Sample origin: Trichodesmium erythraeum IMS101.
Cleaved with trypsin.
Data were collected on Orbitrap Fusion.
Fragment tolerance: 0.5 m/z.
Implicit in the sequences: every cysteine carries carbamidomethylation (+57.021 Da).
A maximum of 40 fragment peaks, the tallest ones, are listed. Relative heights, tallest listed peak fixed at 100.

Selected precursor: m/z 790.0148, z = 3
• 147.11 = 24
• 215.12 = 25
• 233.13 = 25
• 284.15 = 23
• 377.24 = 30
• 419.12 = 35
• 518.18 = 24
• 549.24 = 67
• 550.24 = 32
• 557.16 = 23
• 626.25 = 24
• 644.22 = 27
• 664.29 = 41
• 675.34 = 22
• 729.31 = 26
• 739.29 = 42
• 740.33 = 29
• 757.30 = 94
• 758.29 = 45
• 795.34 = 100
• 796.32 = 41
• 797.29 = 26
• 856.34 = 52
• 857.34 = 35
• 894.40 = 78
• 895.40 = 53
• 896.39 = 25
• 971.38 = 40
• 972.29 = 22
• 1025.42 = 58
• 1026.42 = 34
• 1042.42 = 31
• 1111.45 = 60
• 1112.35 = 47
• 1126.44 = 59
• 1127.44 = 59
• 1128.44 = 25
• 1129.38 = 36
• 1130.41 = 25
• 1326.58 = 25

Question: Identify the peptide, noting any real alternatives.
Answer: GHDCSSIVDASLTMVMDGDMVK
ID confidence: 0.99

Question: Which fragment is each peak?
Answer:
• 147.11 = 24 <y1>
• 215.12 = 25 <?>
• 233.13 = 25 <?>
• 284.15 = 23 <?>
• 377.24 = 30 <y3>
• 419.12 = 35 <?>
• 518.18 = 24 <?>
• 549.24 = 67 <y5>
• 550.24 = 32 <y5 13C>
• 557.16 = 23 <b5>
• 626.25 = 24 <b6-H2O>
• 644.22 = 27 <b6>
• 664.29 = 41 <y6>
• 675.34 = 22 <?>
• 729.31 = 26 <a7 or b14-H2O++>
• 739.29 = 42 <b7-H2O>
• 740.33 = 29 <?>
• 757.30 = 94 <b7>
• 758.29 = 45 <b7 13C>
• 795.34 = 100 <y7>
• 796.32 = 41 <y7 13C>
• 797.29 = 26 <?>
• 856.34 = 52 <b8>
• 857.34 = 35 <b8 13C>
• 894.40 = 78 <y8>
• 895.40 = 53 <y8 13C>
• 896.39 = 25 <?>
• 971.38 = 40 <b9>
• 972.29 = 22 <b9 13C>
• 1025.42 = 58 <y9>
• 1026.42 = 34 <y9 13C>
• 1042.42 = 31 <b10>
• 1111.45 = 60 <b21++>
• 1112.35 = 47 <?>
• 1126.44 = 59 <y10>
• 1127.44 = 59 <?>
• 1128.44 = 25 <?>
• 1129.38 = 36 <b11>
• 1130.41 = 25 <b11 13C>
• 1326.58 = 25 <y12>

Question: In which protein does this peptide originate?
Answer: Glyceraldehyde-3-phosphate dehydrogenase (Tery_4030, Q10XH6), residues 290 to 311.

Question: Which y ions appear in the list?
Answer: y1, y3, y5, y6, y7, y8, y9, y10 and y12.

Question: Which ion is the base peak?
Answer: That peak, m/z 795.34, is y7: the last 7 residues (MDGDMVK), charge 1+.

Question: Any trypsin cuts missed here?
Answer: No missed sites.